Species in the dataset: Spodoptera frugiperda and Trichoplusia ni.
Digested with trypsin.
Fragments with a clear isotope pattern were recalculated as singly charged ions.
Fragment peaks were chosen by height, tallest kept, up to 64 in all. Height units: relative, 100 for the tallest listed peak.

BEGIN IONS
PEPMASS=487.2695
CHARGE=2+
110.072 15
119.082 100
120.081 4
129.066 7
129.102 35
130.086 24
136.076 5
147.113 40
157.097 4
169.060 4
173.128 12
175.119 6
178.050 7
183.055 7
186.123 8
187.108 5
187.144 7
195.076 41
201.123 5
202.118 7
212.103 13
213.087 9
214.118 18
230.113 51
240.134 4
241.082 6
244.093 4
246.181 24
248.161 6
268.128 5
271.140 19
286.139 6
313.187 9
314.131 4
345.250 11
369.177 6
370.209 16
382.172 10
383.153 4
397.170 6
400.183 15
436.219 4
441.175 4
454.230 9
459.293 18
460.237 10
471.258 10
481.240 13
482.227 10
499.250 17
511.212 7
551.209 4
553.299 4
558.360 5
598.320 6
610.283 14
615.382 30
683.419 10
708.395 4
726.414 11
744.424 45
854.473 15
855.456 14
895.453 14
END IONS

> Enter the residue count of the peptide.
9 amino acid residues.

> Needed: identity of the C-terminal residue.
K (lysine).

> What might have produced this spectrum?
TQEGVNVVK (99%)

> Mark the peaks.
230.113 [b_2], 744.424 [y_7], 147.113 [y_1], 129.102 [y_1-H2O], 615.382 [y_6], 130.086 [y_1-NH3], 246.181 [y_2], 271.140 [int(GVN)], 459.293 [y_4], 370.209 [int(GVNV)], 400.183 [int(EGVN)], 854.473 [y_8-H2O], 855.456 [y_8-NH3], 212.103 [b_2-H2O], 726.414 [y_7-H2O], 345.250 [y_3], 213.087 [b_2-NH3], 313.187 [int(VNV)], 202.118 [a_2], 286.139 [int(EGV)], 268.128 [int(EGV-H2O)], 558.360 [y_5]